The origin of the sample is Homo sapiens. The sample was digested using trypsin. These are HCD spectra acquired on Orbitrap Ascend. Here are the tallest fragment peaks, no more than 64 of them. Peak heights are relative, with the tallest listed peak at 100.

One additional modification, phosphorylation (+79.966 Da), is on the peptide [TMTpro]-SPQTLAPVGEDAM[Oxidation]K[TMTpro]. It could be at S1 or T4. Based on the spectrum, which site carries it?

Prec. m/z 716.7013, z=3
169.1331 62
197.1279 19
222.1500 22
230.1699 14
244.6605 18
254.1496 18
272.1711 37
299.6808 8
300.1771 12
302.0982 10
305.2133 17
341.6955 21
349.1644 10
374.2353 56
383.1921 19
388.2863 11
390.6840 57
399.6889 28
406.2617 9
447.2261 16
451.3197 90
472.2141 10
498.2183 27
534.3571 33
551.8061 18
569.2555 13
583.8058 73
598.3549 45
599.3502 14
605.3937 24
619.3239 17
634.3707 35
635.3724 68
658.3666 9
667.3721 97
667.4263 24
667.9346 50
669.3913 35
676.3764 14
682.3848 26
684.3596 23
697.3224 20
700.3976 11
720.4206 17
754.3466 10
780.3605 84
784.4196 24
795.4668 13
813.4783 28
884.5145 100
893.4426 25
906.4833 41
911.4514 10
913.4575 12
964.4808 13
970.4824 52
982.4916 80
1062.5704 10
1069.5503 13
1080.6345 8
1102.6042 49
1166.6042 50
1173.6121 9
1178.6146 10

Judged by b1 at 472.2141 and b3 at 697.3224, the fit is to S1 and not to T4. Result: site S1, [TMTpro]-S[Phospho]PQTLAPVGEDAM[Oxidation]K[TMTpro].

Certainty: high
Annotated peaks: 169.1331 = internal PV-CO; 197.1279 = internal PV; 254.1496 = internal PVG; 299.6808 = y2^2+; 302.0982 = internal GED; 305.2133 = intact tag; 383.1921 = internal PVGE; 451.3197 = y1; 472.2141 = b1; 498.2183 = internal PVGED; 534.3571 = y2-CH4SO; 551.8061 = y8-CH4SO^2+; 569.2555 = internal PVGEDA; 583.8058 = y8^2+; 598.3549 = y2; 599.3502 = b3-H3PO4; 605.3937 = y3-CH4SO; 619.3239 = y9^2+; 669.3913 = y3; 697.3224 = b3; 700.3976 = b4-H3PO4; 720.4206 = y4-CH4SO; 780.3605 = b4-H2O; 784.4196 = y4; 813.4783 = b5-H3PO4; 884.5145 = b6-H3PO4; 893.4426 = b5-H2O; 906.4833 = y6-CH4SO; 911.4514 = b5; 913.4575 = y5; 964.4808 = b6-H2O; 970.4824 = y6; 982.4916 = b6; 1069.5503 = y7; 1080.6345 = b8-H3PO4; 1102.6042 = y8-CH4SO; 1166.6042 = y8; 1178.6146 = b8